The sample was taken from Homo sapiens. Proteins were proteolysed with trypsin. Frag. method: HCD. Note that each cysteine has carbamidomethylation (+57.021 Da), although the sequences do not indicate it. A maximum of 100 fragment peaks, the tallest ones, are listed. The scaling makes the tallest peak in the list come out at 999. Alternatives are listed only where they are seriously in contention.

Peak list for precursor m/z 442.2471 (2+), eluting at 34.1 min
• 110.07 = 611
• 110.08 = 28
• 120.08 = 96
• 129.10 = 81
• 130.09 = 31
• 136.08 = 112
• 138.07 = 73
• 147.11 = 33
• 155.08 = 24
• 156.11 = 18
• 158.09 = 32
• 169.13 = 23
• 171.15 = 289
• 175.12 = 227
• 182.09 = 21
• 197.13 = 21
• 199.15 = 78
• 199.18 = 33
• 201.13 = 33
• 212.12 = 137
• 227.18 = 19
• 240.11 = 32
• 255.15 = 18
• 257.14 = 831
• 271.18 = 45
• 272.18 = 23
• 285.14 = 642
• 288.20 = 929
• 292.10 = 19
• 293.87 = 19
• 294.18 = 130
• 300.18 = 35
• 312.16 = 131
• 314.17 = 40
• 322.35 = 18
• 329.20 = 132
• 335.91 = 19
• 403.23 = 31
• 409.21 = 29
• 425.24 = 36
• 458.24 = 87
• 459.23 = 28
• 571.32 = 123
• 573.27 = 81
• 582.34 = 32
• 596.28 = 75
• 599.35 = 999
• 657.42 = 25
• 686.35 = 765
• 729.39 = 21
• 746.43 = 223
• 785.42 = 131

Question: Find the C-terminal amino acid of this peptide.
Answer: R = arginine.

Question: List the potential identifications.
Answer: HFPVDLR
Reliability: secure, 98%

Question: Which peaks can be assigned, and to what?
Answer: 175.12: y1, 288.20: y2, 403.23: y3, 599.35: y5, 300.18: y5^2, 746.43: y6, 285.14: b2, 596.28: b5, 158.09: y1-17, 271.18: y2-17, 729.39: y6-17, 257.14: a2, 169.13: internal-PV-28, 197.13: internal-PV, 312.16: internal-PVD, 425.24: internal-PVDL, 110.07: immonium H, 120.08: immonium F

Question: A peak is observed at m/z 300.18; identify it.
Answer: That peak, m/z 300.18, is y5^2: the last 5 residues (PVDLR), charge 2+.